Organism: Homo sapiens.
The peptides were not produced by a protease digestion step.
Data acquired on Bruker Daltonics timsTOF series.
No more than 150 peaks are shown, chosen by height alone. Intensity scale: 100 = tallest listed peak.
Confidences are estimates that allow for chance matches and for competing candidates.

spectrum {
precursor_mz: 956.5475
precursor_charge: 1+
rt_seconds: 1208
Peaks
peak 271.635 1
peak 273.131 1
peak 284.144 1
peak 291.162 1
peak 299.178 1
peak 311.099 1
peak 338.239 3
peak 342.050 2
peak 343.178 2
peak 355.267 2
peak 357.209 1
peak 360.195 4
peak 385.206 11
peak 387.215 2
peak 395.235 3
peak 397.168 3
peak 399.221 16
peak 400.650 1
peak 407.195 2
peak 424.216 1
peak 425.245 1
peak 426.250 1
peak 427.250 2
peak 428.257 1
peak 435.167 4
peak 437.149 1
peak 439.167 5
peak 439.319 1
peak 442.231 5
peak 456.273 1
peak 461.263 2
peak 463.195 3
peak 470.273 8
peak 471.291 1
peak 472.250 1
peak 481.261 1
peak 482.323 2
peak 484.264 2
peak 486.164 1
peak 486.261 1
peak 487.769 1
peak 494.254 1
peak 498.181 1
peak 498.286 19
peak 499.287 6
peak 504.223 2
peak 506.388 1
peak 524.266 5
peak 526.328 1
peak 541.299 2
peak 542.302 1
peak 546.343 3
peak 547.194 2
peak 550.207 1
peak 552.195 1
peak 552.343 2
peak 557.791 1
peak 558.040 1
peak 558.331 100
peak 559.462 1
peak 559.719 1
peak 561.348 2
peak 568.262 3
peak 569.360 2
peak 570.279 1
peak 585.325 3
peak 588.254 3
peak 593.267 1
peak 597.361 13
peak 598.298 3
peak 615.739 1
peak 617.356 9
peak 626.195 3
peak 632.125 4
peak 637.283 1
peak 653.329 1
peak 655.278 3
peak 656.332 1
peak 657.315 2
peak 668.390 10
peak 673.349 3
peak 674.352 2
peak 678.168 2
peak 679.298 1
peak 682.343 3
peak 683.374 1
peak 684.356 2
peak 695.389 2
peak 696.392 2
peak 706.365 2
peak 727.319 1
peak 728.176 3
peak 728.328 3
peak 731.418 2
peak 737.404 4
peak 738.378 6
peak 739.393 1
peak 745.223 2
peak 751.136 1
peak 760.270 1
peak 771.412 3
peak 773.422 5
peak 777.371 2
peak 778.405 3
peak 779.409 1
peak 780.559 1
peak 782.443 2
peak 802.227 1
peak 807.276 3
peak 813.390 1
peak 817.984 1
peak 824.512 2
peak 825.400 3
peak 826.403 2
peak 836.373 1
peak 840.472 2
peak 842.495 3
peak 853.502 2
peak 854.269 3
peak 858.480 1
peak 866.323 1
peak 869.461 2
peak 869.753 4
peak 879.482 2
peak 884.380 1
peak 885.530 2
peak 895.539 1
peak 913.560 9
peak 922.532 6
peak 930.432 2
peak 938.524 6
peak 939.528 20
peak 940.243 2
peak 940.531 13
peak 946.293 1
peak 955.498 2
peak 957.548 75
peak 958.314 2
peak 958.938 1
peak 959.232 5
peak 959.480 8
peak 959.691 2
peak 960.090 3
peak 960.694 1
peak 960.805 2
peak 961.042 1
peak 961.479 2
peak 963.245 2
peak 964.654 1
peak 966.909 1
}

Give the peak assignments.
360.195 (y3) | 558.331 (y5) | 673.349 (y6) | 399.221 (b4) | 498.286 (b5) | 597.361 (b6) | 668.390 (b7) | 782.443 (b8) | 442.231 (y4-NH3) | 541.299 (y5-NH3) | 656.332 (y6-NH3) | 569.360 (a6) | 938.524 (p-H2O) | 939.528 (p-NH3) | 385.206 (int. DVVA) | 427.250 (int. IVDV) | 428.257 (int. IVDV iso1) | 499.287 (b5 iso1) | 674.352 (y6 iso1) | 940.531 (p-NH3 iso1)

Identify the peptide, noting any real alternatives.
AIVDVVANR, probability 98%